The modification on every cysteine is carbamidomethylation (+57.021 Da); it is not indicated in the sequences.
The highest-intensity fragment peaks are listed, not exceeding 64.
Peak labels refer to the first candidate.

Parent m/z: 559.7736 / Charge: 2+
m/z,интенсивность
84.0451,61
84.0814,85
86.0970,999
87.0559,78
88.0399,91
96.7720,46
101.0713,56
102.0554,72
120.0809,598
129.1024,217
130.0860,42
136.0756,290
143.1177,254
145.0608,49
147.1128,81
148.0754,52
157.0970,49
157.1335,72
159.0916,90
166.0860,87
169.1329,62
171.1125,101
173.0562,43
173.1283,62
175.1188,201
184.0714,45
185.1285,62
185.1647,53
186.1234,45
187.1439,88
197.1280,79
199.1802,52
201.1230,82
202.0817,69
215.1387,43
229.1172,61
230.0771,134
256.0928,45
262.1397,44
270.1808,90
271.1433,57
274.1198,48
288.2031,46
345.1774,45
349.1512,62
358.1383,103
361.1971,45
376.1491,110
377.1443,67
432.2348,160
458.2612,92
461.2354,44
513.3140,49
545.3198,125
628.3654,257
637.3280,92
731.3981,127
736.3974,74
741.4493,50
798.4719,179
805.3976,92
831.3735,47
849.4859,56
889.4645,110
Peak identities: 175.1188 y1 | 361.1971 y2 | 432.2348 y3 | 545.3198 y4 | 731.3981 y5 | 889.4645 y7 | 230.0771 b2 | 87.0559 a1 | 202.0817 a2 | 86.0970 immonium L/I | 88.0399 immonium D | 159.0916 immonium W
Top hit: NDGTWIAWR (prob. 99%)
Modifications: none
Theoretical neutral mass: 1117.5305 Da
Precursor mass error: +1.9 ppm
Measured neutral mass: 1117.533 Da
Order not shown by the fragments: N1-D2, G3-T4
Looks chimeric with: GLVLVFTGQGK, 2+, precursor 559.83. Ions: 147.1128 y1 | 171.1125 b2 | 270.1808 b3 | 637.3280 y6 | 736.3974 y7 | 849.4859 y8

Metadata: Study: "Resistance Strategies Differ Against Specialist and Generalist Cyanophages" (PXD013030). Digestion enzyme: trypsin. Recorded with HCD fragmentation (instrument: Q Exactive).